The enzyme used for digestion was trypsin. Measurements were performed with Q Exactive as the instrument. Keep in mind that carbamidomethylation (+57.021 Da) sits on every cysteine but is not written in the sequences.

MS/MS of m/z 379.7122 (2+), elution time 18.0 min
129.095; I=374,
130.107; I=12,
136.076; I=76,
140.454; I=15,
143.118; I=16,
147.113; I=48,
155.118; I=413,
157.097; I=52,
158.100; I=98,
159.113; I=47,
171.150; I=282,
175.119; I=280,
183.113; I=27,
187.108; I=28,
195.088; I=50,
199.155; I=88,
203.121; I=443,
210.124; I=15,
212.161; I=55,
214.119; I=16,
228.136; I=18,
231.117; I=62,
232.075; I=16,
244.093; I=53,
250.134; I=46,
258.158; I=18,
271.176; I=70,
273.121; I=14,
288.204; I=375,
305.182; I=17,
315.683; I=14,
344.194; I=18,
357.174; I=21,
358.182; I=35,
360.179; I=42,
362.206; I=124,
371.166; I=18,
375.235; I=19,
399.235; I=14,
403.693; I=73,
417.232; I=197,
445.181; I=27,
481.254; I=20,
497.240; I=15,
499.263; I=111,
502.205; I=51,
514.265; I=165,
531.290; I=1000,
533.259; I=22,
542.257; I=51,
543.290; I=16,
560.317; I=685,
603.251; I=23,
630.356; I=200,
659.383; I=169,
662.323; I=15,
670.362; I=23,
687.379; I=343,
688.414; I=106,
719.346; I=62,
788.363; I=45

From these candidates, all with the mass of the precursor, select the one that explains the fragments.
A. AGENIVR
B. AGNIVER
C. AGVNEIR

Option: C; peptide: AGVNEIR. Matched fragment ions of the b and y series: 5 for A, 5 for B and 8 for C.

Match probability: 0.98
Interpreted peaks: y1 175.119, b3-H2O 210.124, b3 228.136, y2-NH3 271.176, y2 288.204, y5^2 315.683, y6^2 344.194, y3-H2O 399.235, y4-NH3 514.265, y4 531.290, y5 630.356, y6 687.379